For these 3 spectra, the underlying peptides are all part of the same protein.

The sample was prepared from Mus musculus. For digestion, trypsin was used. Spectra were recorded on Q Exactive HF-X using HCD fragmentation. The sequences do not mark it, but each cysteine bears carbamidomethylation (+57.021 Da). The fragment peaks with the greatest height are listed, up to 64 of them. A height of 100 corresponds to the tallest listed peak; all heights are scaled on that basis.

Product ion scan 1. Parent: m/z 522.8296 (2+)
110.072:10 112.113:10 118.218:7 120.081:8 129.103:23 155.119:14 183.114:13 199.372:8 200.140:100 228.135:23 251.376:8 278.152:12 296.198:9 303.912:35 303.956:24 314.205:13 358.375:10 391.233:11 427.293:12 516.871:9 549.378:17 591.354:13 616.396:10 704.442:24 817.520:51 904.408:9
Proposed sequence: NILLSLLMK 99%
Fragment ions: 129.103 -> y1-H2O; 200.140 -> a2; 228.135 -> b2; 278.152 -> y2; 296.198 -> LLS-H2O internal; 314.205 -> LLS internal; 391.233 -> y3; 427.293 -> ILLS internal; 591.354 -> y5; 704.442 -> y6; 817.520 -> y7

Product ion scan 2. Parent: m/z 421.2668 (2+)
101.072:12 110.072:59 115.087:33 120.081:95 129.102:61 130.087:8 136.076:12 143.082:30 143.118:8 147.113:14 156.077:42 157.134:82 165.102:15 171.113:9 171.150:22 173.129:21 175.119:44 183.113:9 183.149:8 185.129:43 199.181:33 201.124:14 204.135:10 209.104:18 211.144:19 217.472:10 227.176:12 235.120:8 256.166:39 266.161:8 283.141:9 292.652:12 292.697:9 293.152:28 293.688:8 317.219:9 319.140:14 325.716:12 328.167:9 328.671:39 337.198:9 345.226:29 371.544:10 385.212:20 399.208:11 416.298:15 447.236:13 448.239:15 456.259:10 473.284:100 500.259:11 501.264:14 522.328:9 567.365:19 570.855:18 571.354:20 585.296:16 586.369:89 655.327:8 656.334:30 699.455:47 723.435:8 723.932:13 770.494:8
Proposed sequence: AALLQAVR 99%
Fragment ions: 101.072 -> imm. Q; 115.087 -> a2; 143.082 -> b2; 175.119 -> y1; 256.166 -> b3; 293.688 -> y5++; 345.226 -> y3; 456.259 -> y4-NH3; 473.284 -> y4; 586.369 -> y5; 699.455 -> y6; 770.494 -> y7

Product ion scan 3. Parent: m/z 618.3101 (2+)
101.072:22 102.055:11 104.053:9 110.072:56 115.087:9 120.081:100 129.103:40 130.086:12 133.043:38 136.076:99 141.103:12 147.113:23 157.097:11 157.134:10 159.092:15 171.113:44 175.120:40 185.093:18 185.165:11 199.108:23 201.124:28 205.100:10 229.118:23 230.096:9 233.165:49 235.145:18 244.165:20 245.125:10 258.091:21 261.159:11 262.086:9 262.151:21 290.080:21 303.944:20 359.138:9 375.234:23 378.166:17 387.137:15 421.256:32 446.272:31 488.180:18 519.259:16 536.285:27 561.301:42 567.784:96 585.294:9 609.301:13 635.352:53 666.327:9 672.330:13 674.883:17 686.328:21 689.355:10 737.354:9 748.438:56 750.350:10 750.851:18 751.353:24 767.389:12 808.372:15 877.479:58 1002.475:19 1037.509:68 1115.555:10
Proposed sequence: TPCEIVDFVR 99%
Fragment ions: 102.055 -> imm. E; 120.081 -> imm. F; 133.043 -> imm. C(cam); 171.113 -> a2; 175.120 -> y1; 199.108 -> b2; 359.138 -> b3; 387.137 -> PCE internal; 421.256 -> y3; 488.180 -> b4; 519.259 -> y8++; 536.285 -> y4; 567.784 -> y9++; 609.301 -> parent-H2O++; 635.352 -> y5; 748.438 -> y6; 877.479 -> y7; 1037.509 -> y8

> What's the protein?
Collagen alpha-4(VI) chain (Col6a4, A2AX52).